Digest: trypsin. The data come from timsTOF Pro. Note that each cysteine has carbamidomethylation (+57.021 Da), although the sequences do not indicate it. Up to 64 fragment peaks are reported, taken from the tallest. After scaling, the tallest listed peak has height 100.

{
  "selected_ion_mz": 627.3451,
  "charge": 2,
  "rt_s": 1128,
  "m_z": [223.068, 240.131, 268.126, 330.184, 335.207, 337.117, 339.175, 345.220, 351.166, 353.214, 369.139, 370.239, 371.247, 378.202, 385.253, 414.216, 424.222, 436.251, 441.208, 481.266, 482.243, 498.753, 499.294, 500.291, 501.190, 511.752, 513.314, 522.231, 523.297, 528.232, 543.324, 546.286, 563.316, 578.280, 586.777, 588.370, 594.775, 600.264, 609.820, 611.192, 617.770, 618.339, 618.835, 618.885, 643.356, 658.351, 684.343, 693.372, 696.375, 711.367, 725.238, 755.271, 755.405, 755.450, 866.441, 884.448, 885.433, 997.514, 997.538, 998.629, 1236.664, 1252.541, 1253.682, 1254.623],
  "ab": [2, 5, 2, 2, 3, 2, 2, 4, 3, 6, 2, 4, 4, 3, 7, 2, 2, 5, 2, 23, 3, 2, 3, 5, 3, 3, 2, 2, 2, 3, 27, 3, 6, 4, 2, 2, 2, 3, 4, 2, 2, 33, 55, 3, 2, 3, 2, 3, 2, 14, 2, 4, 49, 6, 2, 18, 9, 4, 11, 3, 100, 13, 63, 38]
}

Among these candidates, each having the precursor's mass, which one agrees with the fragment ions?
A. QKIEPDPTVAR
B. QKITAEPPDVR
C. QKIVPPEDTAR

Select A (QKIEPDPTVAR).

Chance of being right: 0.99
Labelled peaks:
ion	m/z
b2-NH3	240.131
y3	345.220
b3-NH3	353.214
b3	370.239
y7++	378.202
b4	499.294
y5	543.324
y10++	563.316
p-H2O++	618.339
p-NH3++	618.835
y6	658.351
b6	711.367
y7	755.405
y8-H2O	866.441
y8	884.448
y9	997.538
p	1253.682